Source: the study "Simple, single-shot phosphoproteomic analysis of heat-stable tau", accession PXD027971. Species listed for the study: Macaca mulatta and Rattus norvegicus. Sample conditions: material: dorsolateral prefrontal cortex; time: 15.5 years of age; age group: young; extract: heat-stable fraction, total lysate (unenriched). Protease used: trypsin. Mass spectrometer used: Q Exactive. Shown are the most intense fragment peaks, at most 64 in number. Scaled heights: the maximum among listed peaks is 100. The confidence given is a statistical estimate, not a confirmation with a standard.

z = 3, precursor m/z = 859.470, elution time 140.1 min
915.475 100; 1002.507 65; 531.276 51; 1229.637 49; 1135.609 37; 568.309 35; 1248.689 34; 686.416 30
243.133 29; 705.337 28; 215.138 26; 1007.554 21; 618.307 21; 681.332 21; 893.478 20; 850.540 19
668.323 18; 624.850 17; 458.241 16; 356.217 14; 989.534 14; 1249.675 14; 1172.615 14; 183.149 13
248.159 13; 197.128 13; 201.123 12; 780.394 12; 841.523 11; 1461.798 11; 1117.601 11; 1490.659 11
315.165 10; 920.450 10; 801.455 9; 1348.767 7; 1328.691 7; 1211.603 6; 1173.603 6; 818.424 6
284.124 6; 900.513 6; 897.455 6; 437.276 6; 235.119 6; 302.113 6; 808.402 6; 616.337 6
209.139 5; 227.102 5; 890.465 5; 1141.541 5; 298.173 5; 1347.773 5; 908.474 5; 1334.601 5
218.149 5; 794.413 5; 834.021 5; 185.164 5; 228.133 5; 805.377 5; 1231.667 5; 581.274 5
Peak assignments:
248.159	y2 +TK
531.276	y5 +PAD
618.307	y6 +S
705.337	y7 +S
818.424	y8 +L
915.475	y9 +P
458.241	y9++
1002.507	y10 +S
1172.615	y12 +GL
1229.637	y13 +G
1328.691	y14 +V
243.133	b2 +EL
356.217	b3 +L
908.474	b8
1007.554	b9 +V
1135.609	b10 +Q
568.309	b10++
1248.689	b11 +L
624.850	b11++
1347.773	b12 +V
1461.798	b14 +GG
897.455	y9-H2O
437.276	b4-H2O
890.465	b8-H2O
989.534	b9-H2O
1117.601	b10-H2O
1231.667	b11-NH3
616.337	b11-NH3++
215.138	a2
201.123	int TV
228.133	int VQ
284.124	int PAD
298.173	int LSP
315.165	int VSQ
1348.767	b12 13C
Call: ELLVSQHTVQLVGGLSPLSSPADTK [very high]
PTMs: none | Molecular formula: C113H190N30O38 | Bonds covered: 16 of 24 | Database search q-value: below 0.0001 | Protein match: Apoptotic chromatin condensation inducer in the nucleus (ACIN1, A0A1D5QZ94) | Position in protein: 462-486 | Precursor neutral mass: 2575.388 Da